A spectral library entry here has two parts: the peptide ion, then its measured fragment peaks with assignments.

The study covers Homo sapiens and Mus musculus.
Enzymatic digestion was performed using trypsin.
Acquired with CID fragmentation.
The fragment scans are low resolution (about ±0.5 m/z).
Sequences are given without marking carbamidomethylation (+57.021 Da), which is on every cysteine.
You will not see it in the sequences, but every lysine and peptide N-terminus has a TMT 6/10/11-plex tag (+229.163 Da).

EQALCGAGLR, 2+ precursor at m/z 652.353
-----
pic 1150.44 intensité 6
pic 1149.39 intensité 27
pic 1148.44 intensité 41
pic 1147.39 intensité 33
pic 1146.44 intensité 40
pic 1145.42 intensité 21
pic 1130.58 intensité 9
pic 1129.35 intensité 25 [b9]
pic 1101.65 intensité 7 [a9]
pic 1075.58 intensité 6
pic 1074.43 intensité 12
pic 1017.56 intensité 10 [b8 isotope]
pic 1016.45 intensité 40 [b8]
pic 959.47 intensité 28 [b7]
pic 946.36 intensité 12 [y9 isotope]
pic 945.48 intensité 42 [y9]
pic 929.20 intensité 6 [y9-NH3 isotope]
pic 928.33 intensité 11 [y9-NH3]
pic 901.07 intensité 16
pic 900.06 intensité 7
pic 899.41 intensité 7
pic 888.26 intensité 12 [b6]
pic 831.43 intensité 28 [b5]
pic 818.46 intensité 7 [y8 isotope]
pic 817.45 intensité 38 [y8]
pic 790.92 intensité 6
pic 746.21 intensité 21 [y7]
pic 740.40 intensité 7
pic 692.74 intensité 8
pic 690.14 intensité 8
pic 671.20 intensité 28 [b4]
pic 646.43 intensité 9
pic 643.77 intensité 100 [precursor-H2O++]
pic 641.18 intensité 13
pic 640.18 intensité 7
pic 636.73 intensité 8
pic 635.48 intensité 6
pic 634.30 intensité 40
pic 633.26 intensité 32 [y6]
pic 631.69 intensité 21
pic 629.43 intensité 6
pic 621.08 intensité 7
pic 617.29 intensité 7
pic 616.27 intensité 35
pic 608.00 intensité 7
pic 606.89 intensité 27
pic 597.61 intensité 6
pic 572.36 intensité 13
pic 558.26 intensité 32 [b3]
pic 487.09 intensité 24 [b2]
pic 473.16 intensité 17 [y5]
pic 459.25 intensité 6 [a2]
pic 457.18 intensité 20
pic 456.08 intensité 8
pic 429.28 intensité 9
pic 416.28 intensité 11 [y4]
pic 399.15 intensité 16 [y4-NH3]
pic 389.59 intensité 7
pic 376.23 intensité 11
pic 359.08 intensité 35 [b1]
pic 358.11 intensité 21
pic 331.06 intensité 14 [a1]
pic 328.34 intensité 11
pic 230.20 intensité 26
-----
Confidence: 99%

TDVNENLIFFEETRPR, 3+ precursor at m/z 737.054
-----
pic 1681.18 intensité 2
pic 1275.44 intensité 2
pic 1211.61 intensité 13
pic 1210.45 intensité 32
pic 1128.49 intensité 5 [b8]
pic 1098.62 intensité 4
pic 1097.41 intensité 8
pic 1082.86 intensité 2 [y8 isotope]
pic 1081.71 intensité 6 [y8]
pic 1064.44 intensité 5
pic 1028.13 intensité 4
pic 1027.14 intensité 18
pic 1026.24 intensité 3
pic 1019.58 intensité 2
pic 1018.86 intensité 3
pic 1017.44 intensité 3
pic 1015.53 intensité 6 [b7]
pic 1004.40 intensité 2
pic 990.32 intensité 2
pic 969.58 intensité 8 [b14++]
pic 940.04 intensité 6 [y15++]
pic 934.60 intensité 3 [y7]
pic 917.47 intensité 5 [y7-NH3]
pic 902.98 intensité 7
pic 902.17 intensité 5
pic 883.58 intensité 4
pic 882.63 intensité 14 [y14++ or b13-H2O++]
pic 881.89 intensité 2
pic 832.83 intensité 2
pic 788.40 intensité 4 [b5]
pic 770.38 intensité 2
pic 752.60 intensité 2
pic 732.33 intensité 2
pic 731.44 intensité 5
pic 727.63 intensité 3
pic 725.72 intensité 2
pic 723.49 intensité 3
pic 722.59 intensité 4
pic 721.83 intensité 2
pic 719.33 intensité 3
pic 713.49 intensité 2
pic 712.01 intensité 2
pic 711.36 intensité 5 [y11++]
pic 705.07 intensité 5
pic 659.36 intensité 4 [b4]
pic 658.47 intensité 2
pic 655.10 intensité 2
pic 654.20 intensité 6
pic 641.40 intensité 3
pic 620.97 intensité 2
pic 606.05 intensité 100
pic 597.02 intensité 3
pic 591.97 intensité 8
pic 549.31 intensité 55
pic 541.14 intensité 3 [y8++]
pic 535.48 intensité 5
pic 529.39 intensité 2 [y4]
pic 508.13 intensité 4
pic 499.80 intensité 13
pic 446.24 intensité 7 [b2]
pic 376.29 intensité 3
pic 272.01 intensité 2 [y2]
pic 264.99 intensité 2
pic 263.10 intensité 13
-----
Confidence: 99%